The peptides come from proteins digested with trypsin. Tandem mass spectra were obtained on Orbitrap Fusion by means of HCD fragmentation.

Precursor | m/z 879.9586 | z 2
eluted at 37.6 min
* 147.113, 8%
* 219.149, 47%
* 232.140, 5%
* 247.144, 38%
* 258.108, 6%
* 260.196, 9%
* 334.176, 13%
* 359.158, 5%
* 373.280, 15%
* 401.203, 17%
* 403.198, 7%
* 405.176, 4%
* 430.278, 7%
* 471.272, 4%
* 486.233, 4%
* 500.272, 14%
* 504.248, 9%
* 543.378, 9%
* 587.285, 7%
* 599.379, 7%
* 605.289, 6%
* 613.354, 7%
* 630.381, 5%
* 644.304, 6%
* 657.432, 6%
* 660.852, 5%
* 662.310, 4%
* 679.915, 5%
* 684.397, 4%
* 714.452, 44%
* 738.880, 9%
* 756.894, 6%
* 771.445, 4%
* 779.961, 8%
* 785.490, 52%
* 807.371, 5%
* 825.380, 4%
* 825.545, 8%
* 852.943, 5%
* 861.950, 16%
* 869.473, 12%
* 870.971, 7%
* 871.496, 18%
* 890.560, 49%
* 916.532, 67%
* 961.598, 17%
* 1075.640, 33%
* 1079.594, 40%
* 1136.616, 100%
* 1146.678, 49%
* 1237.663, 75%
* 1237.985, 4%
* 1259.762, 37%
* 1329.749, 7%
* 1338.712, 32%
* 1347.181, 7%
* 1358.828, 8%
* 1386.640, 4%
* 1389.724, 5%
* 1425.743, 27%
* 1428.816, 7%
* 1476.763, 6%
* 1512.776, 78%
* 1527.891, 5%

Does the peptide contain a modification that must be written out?
No reportable modification.

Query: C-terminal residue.
It is lysine (K).

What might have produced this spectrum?
FVSSTTGYMAGNGIILK
Estimated confidence: secure

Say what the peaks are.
[(147.113, "y1"), (260.196, "y2"), (373.280, "y3"), (657.432, "y6"), (714.452, "y7"), (785.490, "y8"), (916.532, "y9"), (1079.594, "y10"), (1136.616, "y11"), (1237.663, "y12"), (1338.712, "y13"), (1425.743, "y14"), (1512.776, "y15"), (756.894, "y15^2+"), (247.144, "b2"), (334.176, "b3"), (1386.640, "b14"), (660.852, "y13-H2O^2+"), (403.198, "b4-H2O"), (504.248, "b5-H2O"), (605.289, "b6-H2O"), (662.310, "b7-H2O"), (825.380, "b8-H2O"), (219.149, "a2")]
Likely co-fragmented peptide: VTAEVIANAPHLIVVGR, 2+, precursor 880.01. Ions: y2 232.140, b4 401.203, y4 430.278, b5 500.272, b6 613.354, b7 684.397, b9 869.473, y8 890.560, y9 961.598, y10 1075.640, y11 1146.678, y12 1259.762, b13 1329.749, y13 1358.828, b14 1428.816, b15 1527.891